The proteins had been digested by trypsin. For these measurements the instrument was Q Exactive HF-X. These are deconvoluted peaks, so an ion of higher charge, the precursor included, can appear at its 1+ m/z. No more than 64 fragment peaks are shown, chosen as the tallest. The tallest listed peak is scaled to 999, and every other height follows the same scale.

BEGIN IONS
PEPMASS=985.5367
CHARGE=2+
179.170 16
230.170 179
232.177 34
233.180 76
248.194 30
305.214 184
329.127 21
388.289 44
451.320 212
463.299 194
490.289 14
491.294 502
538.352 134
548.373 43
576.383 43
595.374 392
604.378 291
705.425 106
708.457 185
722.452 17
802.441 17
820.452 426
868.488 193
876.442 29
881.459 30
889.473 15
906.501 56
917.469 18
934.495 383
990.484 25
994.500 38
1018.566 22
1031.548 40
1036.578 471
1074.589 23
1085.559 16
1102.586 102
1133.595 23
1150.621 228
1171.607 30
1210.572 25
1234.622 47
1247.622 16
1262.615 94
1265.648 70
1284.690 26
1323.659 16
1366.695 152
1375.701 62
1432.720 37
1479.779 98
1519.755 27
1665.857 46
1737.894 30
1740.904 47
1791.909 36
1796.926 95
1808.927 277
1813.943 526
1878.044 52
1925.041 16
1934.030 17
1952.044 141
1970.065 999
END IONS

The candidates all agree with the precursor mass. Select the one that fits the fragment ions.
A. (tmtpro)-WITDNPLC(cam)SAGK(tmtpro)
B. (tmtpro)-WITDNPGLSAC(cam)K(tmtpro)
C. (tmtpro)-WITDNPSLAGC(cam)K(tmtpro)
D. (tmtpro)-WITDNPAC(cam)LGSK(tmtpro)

D
Counting the matched b and y ions gives 13 for A, 13 for B, 13 for C and 21 for D.

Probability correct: 0.99
Peaks accounted for: 1970.065 is p, 491.294 is b1, 1036.578 is y7, 820.452 is b4, 595.374 is y3, 934.495 is b5, 604.378 is b2, 1150.621 is y8, 451.320 is y1, 463.299 is a1, 868.488 is y5, 708.457 is y4, 305.214 is intact tag, 1366.695 is y10, 538.352 is y2, 705.425 is b3, 1102.586 is b7, 1479.779 is y11, 1262.615 is b8, 1265.648 is y9, 1375.701 is b9, 906.501 is a5, 1234.622 is a8, 576.383 is a2, 1031.548 is b6, 1432.720 is b10, 1519.755 is b11, 1133.595 is y8-NH3, 1074.589 is a7, 1018.566 is y7-H2O, 329.127 is int PAC(cam), 917.469 is b5-NH3, 802.441 is b4-H2O, 1085.559 is b7-NH3